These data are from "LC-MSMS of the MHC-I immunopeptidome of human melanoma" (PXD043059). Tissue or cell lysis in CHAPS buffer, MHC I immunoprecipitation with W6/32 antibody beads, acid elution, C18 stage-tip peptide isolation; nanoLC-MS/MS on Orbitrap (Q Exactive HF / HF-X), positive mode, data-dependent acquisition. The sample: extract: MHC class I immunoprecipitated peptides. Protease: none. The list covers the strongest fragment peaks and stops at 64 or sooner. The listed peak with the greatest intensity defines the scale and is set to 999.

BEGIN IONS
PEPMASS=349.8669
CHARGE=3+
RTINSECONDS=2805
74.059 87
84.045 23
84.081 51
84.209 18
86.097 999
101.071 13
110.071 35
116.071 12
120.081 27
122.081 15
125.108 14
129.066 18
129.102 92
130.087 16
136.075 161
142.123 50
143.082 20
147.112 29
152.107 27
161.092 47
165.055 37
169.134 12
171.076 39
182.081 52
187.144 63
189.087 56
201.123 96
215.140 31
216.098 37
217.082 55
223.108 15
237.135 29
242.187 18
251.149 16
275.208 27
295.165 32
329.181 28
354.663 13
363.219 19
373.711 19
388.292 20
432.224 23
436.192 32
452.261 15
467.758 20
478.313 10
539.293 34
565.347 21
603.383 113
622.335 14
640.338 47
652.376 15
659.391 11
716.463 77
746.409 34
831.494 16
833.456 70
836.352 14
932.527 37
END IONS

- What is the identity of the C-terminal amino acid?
  Tyrosine [Y].

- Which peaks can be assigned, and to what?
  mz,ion
86.10,imm(L/I)
136.08,imm(Y)
74.06,imm(T)
833.46,y7
187.14,a2
189.09,internal-TS
182.08,y1
84.08,imm(K-NH3)
161.09,internal-TS-CO
171.08,internal-TS-H2O
110.07,imm(H)
746.41,y6
295.17,y2
215.14,b2
237.14,internal-VH
432.22,y3
467.76,y8++
373.71,y6++
251.15,internal-HL
452.26,internal-SKVH
659.39,y5
478.31,internal-KVHL

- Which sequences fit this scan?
  LTSSKVHLY [confident]

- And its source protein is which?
  DNA repair protein RAD51 homolog 2 (RAD51B, O15315), residues 172 to 180.

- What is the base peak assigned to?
  m/z 86.097: imm(L/I), the immonium ion of leucine or isoleucine.

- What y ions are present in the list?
  y1, y2, y3, y5, y6, y7 and y8.